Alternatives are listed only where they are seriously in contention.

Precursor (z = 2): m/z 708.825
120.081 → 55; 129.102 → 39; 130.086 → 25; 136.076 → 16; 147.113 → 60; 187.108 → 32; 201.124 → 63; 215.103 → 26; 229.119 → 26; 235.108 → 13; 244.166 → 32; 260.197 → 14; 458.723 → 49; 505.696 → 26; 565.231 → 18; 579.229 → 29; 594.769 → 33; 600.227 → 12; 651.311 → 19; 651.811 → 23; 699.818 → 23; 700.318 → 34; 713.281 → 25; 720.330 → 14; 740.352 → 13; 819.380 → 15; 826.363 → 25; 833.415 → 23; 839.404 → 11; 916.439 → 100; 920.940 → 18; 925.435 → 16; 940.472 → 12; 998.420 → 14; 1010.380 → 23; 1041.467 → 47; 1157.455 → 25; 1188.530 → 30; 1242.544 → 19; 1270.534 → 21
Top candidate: DLFSDGHSEFLK with a sodium ion in place of a proton (+21.982 Da) (unlocalised) (high)
Protein match: Protein disulfide-isomerase A3 (Pdia3, P27773) | Protein's organism: Mus musculus | Precursor neutral mass: 1415.635 Da
Matched peaks:
147.113,y1
260.197,y2
1041.467,y9
1188.530,y10
594.769,y10++
651.311,y11++
229.119,b2
600.227,b5
1010.380,b9
505.696,b9++
1157.455,b10
579.229,b10++
1270.534,b11
129.102,y1-H2O
130.086,y1-NH3
201.124,a2
1242.544,a11
699.818,prec-H2O++
700.318,prec-NH3++
235.108,int(FS)
120.081,immonium F
651.811,y11++ isotope

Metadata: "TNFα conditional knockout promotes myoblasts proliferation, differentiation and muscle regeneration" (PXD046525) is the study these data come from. The sample under study is from Mus musculus. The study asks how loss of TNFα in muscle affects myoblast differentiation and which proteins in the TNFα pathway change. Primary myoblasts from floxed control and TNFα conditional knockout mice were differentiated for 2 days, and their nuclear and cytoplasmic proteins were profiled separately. The sample: material: primary myoblasts; genotype: floxed control (Tnf flox); time: 2 days differentiation; extract: cytoplasmic protein fraction. The digesting enzyme was trypsin. Mass spectrometer Orbitrap Exploris 480, fragmentation HCD.